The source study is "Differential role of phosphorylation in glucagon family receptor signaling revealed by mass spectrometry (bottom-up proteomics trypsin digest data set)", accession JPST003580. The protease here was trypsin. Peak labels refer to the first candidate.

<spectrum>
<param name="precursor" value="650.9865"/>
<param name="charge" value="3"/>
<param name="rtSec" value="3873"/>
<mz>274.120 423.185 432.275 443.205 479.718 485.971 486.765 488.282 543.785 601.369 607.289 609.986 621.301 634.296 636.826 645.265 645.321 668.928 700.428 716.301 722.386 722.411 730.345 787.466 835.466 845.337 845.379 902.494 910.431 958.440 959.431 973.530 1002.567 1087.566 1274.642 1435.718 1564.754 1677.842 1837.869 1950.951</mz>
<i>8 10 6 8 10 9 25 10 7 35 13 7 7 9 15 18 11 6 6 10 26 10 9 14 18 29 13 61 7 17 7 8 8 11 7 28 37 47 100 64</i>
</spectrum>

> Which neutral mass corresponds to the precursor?
1949.938 Da, found by subtracting 1.00728 from the m/z and multiplying the difference by 3.

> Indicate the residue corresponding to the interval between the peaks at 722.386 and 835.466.
The residue matching the gap of 113.080 is leucine or isoleucine (L/I), residue mass 113.084.

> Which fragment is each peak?
| m/z | ion |
|---|---|
| 722.39 | y6 |
| 835.47 | y7 |
| 486.77 | y8^2 |
| 543.79 | y9^2 |
| 636.83 | y10^2 |
| 1435.72 | y11 |
| 1564.75 | y12 |
| 1677.84 | y13 |
| 1837.87 | y14 |
| 274.12 | b2 |
| 910.43 | y14-H2O^2 |
| 645.32 | p-NH3^3 |
| 1950.95 | p |

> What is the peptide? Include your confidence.
IC[Carbamidomethyl]LEYWNHLAAELYR - almost certain

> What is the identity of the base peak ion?
Peak at m/z 1837.869, assigned y14: the last 14 residues (CLEYWNHLAAELYR), charge 1+.

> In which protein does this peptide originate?
Exportin-1 (XPO1, O14980), residues 368 to 382.

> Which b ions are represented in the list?
b2.